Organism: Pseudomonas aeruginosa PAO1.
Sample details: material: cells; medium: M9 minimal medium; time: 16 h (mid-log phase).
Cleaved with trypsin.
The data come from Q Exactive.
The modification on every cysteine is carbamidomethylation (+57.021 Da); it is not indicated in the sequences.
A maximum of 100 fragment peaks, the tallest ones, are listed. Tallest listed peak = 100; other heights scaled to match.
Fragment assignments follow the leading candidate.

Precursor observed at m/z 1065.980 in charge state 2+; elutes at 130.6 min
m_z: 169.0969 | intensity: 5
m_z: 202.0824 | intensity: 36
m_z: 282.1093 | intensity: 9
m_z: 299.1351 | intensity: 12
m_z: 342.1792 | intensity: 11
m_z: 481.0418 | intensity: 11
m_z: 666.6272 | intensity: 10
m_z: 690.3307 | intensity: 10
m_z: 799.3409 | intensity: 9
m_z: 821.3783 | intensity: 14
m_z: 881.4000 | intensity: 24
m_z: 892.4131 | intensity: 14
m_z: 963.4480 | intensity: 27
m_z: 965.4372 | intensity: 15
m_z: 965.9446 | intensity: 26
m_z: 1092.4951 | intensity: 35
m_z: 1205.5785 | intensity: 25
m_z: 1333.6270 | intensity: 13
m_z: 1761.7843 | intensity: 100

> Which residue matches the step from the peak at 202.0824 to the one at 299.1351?
Gap 97.0527: proline (P), residue mass 97.0528.

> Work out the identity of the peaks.
690.3307 -> y6, 821.3783 -> y7 +M, 892.4131 -> y8 +A, 963.4480 -> y9 +A, 1092.4951 -> y10 +E, 1205.5785 -> y11 +I, 1333.6270 -> y12 +Q, 1761.7843 -> y16, 881.4000 -> y16²⁺, 965.4372 -> y18²⁺ +PA, 202.0824 -> b2 +SN, 299.1351 -> b3 +P, 282.1093 -> b3-NH3, 169.0969 -> internal PA, 965.9446 -> y18²⁺ M+1

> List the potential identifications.
* SNPAPSDEQIEAAMAGNICR - very strong

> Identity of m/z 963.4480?
The ion y9 accounts for m/z 963.4480: the last 9 residues (AAMAGNICR), charge 1+.

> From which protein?
Probable oxidoreductase (PA2379, Q9I1A0), residues 114 to 133.

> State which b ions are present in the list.
b2 and b3.